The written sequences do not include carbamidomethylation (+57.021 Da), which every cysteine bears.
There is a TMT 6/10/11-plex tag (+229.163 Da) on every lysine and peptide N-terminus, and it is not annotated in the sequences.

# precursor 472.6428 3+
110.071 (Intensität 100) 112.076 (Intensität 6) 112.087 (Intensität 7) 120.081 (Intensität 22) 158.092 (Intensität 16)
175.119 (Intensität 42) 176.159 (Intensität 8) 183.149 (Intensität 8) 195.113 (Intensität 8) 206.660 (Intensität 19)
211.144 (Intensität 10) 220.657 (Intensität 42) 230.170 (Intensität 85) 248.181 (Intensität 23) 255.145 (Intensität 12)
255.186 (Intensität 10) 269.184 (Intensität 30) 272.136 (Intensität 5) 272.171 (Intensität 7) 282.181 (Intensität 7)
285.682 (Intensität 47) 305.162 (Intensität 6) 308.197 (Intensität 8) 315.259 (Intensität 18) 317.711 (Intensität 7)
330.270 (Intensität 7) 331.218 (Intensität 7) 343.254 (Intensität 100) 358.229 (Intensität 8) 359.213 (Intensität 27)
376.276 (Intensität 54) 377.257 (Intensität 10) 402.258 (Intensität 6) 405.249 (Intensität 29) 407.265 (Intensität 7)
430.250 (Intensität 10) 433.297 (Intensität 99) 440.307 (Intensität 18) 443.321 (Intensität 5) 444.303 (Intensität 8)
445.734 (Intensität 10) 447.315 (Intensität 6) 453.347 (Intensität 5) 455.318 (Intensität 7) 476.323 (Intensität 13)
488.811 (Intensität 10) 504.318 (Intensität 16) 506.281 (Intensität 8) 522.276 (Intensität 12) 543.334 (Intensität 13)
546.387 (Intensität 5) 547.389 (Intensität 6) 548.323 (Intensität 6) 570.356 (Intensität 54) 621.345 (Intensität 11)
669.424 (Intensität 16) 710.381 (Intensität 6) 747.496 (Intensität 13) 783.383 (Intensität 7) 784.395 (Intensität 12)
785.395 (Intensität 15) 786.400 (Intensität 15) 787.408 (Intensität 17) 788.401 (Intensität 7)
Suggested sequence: IPPPLVHGK, secure
Theoretical neutral mass: 1414.9066 Da
Mass error: -0.0 ppm
Share of listed intensity explained: 57%
Backbone bonds with an ion: 6 of 8
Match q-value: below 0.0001
Source protein: Creatine kinase U-type, mitochondrial (Ckmt1, P25809)
Residues: 409-417
Species: Rattus norvegicus
Peaks accounted for: immonium H 110.07; internal PL-CO 183.15; internal PP 195.11; internal PL 211.14; cleaved tag 230.17; y3 2+ 285.68; internal PPL 308.20; a1 315.26; b1 343.25; y1 376.28; internal PPPL 405.25; internal PPLV 407.27; y2 433.30; b2 440.31; y7 2+ 488.81; internal PPPLV 504.32; y3 570.36; y4 669.42; b5 747.50

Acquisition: The sample comes from Rattus norvegicus. RIPA lysis, TCEP reduction, iodoacetamide alkylation, methanol/chloroform precipitation, trypsin/LysC digestion, TMT10plex labelling and pooling, TiO2 phosphopeptide enrichment; nano RP-LC MS/MS on an LTQ Orbitrap Elite with C18 PepMap columns. Conditions of this sample: strain: INS-1E; material: cell lysate; medium: Krebs-Ringer bicarbonate HEPES buffer; multiplexed conditions: high glucose 16.7 mM and low glucose 2.5 mM at 5, 30 and 60 min. The digesting enzyme was trypsin. Recorded on LTQ Orbitrap Elite.